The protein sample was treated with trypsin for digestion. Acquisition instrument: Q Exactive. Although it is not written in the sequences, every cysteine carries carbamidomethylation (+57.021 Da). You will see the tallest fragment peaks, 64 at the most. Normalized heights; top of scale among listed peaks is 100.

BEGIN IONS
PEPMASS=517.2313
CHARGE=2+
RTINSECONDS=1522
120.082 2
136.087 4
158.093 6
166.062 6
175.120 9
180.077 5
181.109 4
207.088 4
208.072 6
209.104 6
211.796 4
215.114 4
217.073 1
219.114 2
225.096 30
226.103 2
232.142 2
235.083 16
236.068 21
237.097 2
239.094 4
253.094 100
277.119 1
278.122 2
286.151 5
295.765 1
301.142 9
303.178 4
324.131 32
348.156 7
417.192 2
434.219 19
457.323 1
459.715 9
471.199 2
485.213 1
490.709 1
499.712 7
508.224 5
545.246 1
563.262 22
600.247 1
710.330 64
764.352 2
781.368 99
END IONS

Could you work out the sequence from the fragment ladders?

Converting the precursor at m/z 517.2313 (2+) to neutral mass gives 1032.448 Da.

The y series goes from the C-terminus, and its starting value is water plus a proton (19.018):
y1 175.120: +156.102 = R
y2 232.142: +57.022 = G
y3 303.178: +71.036 = A
y4 434.219: +131.041 = M
y5 563.262: +129.043 = E
y6 710.330: +147.068 = F
y7 781.368: +71.038 = A
The last y ion falls 252.09 short of MH+, which corresponds to a gap (could be D + H, in either order)

For the b series, read from the N-terminus and start from a proton (1.007):
b2 253.094: +252.087 = a gap (could be D + H, in either order)
b3 324.131: +71.037 = A
b4 471.199: +147.068 = F
b5 600.247: +129.048 = E

The steps fix [gap 252.087]AFEMAGR, where a mass stands for residues that they leave open.

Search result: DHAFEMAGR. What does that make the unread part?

- DH: calculated 252.086, observed 252.087
The whole peptide comes to 1032.445 Da, against 1032.448 measured.

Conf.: near certain, 99%
Matched peaks:
- y1, 175.12
- y2, 232.14
- y3, 303.18
- y4, 434.22
- y5, 563.26
- y6, 710.33
- y7, 781.37
- y8^2, 459.72
- b2, 253.09
- b3, 324.13
- b4, 471.20
- b5, 600.25
- y1-NH3, 158.09
- y2-NH3, 215.11
- y3-NH3, 286.15
- y4-NH3, 417.19
- y5-H2O, 545.25
- b2-H2O, 235.08
- a2, 225.10
- precursor-H2O^2, 508.22
- internal-HA-CO, 181.11
- internal-HA, 209.10
- internal-AF, 219.11
- internal-FE, 277.12
- internal-AFE, 348.16
- internal-HAFE, 485.21
- imm. F, 120.08